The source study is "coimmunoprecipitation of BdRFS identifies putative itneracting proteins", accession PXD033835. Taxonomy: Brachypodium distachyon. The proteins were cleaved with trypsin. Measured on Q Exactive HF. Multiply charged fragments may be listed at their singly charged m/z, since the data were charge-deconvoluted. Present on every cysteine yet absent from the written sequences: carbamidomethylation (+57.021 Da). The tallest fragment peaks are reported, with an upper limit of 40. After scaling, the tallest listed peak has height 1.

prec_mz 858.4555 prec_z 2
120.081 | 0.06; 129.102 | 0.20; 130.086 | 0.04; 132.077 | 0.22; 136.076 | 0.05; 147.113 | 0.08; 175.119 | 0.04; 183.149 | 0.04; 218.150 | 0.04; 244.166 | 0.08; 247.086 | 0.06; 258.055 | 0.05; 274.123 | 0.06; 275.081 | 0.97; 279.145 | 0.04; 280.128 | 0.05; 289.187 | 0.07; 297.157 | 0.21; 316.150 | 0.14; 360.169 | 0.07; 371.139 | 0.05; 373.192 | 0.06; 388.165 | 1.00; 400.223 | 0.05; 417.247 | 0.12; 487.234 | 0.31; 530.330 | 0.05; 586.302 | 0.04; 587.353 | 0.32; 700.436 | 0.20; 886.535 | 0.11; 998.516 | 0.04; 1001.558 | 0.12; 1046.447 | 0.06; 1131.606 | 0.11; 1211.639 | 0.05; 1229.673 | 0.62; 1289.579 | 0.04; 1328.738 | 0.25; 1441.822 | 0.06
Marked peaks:
y1	147.113
y2	218.150
y3	289.187
y4	417.247
y5	530.330
y6	587.353
y7	700.436
y9	886.535
y10	1001.558
y12	1229.673
y13	1328.738
y14	1441.822
b2	275.081
b3	388.165
b4	487.234
b5	586.302
y1-H2O	129.102
y1-NH3	130.086
y4-NH3	400.223
b2-NH3	258.055
b3-NH3	371.139
a2	247.086
a3	360.169
internal CL	274.123
internal CLV	373.192
Sequence: NCLVVEDSVIGLQAAK (confident)
PTMs: only the fixed ones
Formula: C73H126N20O25S
Backbone bonds with an ion: 13 of 15
From protein: Haloacid dehalogenase-like hydrolase domain-containing protein (LOC100823594, A0A0Q3IDY0)
Residues: 254-269
Protein's organism: Brachypodium distachyon
Residues whose order the peaks leave open: N1-C2, S8-V9